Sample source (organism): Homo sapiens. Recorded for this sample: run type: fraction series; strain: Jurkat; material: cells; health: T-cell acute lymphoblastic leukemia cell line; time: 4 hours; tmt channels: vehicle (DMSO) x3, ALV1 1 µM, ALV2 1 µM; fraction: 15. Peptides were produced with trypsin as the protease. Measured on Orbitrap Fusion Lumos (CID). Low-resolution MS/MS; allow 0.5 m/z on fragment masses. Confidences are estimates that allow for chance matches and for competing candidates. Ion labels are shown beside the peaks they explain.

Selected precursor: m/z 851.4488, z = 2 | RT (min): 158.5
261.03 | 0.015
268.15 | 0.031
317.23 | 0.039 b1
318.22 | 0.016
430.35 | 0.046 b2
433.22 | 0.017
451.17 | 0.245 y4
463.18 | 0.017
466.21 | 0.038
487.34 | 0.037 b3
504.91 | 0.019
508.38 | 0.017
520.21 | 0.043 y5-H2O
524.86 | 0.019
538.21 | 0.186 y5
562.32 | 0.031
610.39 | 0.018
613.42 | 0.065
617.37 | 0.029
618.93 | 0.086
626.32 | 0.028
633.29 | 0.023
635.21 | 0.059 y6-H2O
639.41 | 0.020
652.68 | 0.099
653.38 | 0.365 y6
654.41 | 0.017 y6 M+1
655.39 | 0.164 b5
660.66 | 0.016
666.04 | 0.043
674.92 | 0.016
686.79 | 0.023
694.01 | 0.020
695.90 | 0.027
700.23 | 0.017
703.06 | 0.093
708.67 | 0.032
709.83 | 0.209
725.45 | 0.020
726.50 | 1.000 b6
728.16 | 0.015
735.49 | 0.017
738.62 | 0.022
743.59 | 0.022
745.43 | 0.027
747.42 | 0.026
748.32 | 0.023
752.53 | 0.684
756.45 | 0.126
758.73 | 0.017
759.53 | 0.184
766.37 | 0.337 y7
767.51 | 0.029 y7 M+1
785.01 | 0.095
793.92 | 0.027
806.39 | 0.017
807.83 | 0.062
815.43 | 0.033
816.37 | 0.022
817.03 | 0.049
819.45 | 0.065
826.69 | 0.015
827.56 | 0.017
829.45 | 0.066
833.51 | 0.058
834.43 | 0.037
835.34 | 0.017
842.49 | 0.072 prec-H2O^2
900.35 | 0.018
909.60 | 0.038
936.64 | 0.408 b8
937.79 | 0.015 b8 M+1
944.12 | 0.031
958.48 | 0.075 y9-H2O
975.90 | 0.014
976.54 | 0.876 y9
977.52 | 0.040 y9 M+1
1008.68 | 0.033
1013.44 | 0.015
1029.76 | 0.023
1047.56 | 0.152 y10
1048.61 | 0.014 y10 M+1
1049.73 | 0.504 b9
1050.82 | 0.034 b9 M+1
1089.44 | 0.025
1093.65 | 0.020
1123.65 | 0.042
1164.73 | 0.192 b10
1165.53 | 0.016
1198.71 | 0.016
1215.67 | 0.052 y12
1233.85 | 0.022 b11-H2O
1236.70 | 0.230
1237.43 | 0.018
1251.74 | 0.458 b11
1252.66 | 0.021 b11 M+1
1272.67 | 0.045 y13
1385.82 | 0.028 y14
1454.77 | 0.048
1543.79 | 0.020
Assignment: (tmt)-SLGPAAPIIDSPYGD
Est. probability: 99%
Modified residues: a TMT 6/10/11-plex tag on the N-terminus
Precursor mass error: +0.4 ppm
Matched intensity: 62%
Taxon: Homo sapiens
Cleavage: one end was not made by the enzyme